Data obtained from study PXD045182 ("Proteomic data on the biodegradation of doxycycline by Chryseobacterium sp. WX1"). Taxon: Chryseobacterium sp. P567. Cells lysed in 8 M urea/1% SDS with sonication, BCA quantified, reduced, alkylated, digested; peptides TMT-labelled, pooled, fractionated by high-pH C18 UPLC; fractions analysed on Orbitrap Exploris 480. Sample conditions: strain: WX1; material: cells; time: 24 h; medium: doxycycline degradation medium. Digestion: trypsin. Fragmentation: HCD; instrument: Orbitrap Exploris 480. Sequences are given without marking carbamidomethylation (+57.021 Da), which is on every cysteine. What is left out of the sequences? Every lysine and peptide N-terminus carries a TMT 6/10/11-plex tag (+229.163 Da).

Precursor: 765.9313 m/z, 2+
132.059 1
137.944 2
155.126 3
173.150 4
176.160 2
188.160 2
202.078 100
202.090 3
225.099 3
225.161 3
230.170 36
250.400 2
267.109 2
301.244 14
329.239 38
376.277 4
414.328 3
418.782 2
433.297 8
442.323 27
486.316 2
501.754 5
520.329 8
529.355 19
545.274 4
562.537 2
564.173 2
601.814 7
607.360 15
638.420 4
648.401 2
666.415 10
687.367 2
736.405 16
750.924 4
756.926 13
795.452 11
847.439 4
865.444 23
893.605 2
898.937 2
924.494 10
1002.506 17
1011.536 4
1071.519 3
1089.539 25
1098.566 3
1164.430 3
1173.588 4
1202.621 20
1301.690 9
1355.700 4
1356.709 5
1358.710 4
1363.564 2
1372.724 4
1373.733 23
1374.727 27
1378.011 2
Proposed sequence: VISHEQ[+0.9840]SSGK, probability 0.99
PTMs: deamidation on Q6; Calculated mass: 1529.8455 Da; Mass error: +1.7 ppm; Explained intensity: 61%; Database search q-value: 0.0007; Neutral mass: 1529.848 Da; Order not fixed by the main ion series: none
Peak assignments: 225.099 int. SH, 230.170 intact tag, 267.109 int. HE, 301.244 a1, 329.239 b1, 376.277 y1, 414.328 a2, 433.297 y2, 442.323 b2, 501.754 y7(2+), 520.329 y3, 529.355 b3, 545.274 y8(2+), 601.814 y9(2+), 607.360 y4, 638.420 a4, 648.401 b4-18, 666.415 b4, 736.405 y5, 756.926 p-18(2+), 795.452 b5, 847.439 y6-18, 865.444 y6, 924.494 b6, 1002.506 y7, 1011.536 b7, 1071.519 y8-18, 1089.539 y8, 1098.566 b8, 1202.621 y9